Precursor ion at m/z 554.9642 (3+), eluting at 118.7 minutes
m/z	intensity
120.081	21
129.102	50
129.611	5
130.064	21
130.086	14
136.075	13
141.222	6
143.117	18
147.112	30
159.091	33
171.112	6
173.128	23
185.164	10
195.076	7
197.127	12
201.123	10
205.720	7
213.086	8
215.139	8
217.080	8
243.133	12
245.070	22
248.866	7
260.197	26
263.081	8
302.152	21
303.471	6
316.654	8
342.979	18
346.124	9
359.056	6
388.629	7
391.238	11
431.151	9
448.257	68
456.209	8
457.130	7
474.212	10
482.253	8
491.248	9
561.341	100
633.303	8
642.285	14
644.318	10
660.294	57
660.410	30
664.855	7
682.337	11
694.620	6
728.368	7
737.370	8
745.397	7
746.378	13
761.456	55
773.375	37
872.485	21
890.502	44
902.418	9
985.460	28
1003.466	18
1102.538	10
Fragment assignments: 147.112 [y1], 260.197 [y2], 391.238 [y3], 448.257 [y4], 561.341 [y5], 660.410 [y6], 761.456 [y7], 890.502 [y8], 474.212 [b4], 660.294 [b5], 773.375 [b6], 902.418 [b7], 1003.466 [b8], 1102.538 [b9], 129.102 [y1-18], 130.086 [y1-17], 872.485 [y8-18], 456.209 [b4-18], 642.285 [b5-18], 985.460 [b8-18], 143.117 [internal-LG-28], 171.112 [internal-LG], 173.128 [internal-TV-28], 201.123 [internal-TV], 215.139 [internal-LE-28], 217.080 [internal-TD], 243.133 [internal-LE], 302.152 [internal-LGM], 346.124 [internal-TDE], 431.151 [internal-DEW], 159.091 [immonium W]
Interpretation: KTDEWLETVLGMLK
Posterior probability: 0.99
Modified residues: none
Elemental formula: C75H123N17O23S
Matched intensity: 73%
Protein: Transcription-repair-coupling factor (mfd, A0ABN3ZH94)
Protein positions: 1151-1164
Neutral mass: 1661.871 Da

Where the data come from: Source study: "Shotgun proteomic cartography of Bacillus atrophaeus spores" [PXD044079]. This sample is of Bacillus atrophaeus ATCC 9372 origin. Recorded for this sample: strain: ATCC 9372; material: spores; extract: SDS-PAGE single band, trypsin digest. The digesting enzyme was trypsin. The data come from Q Exactive HF.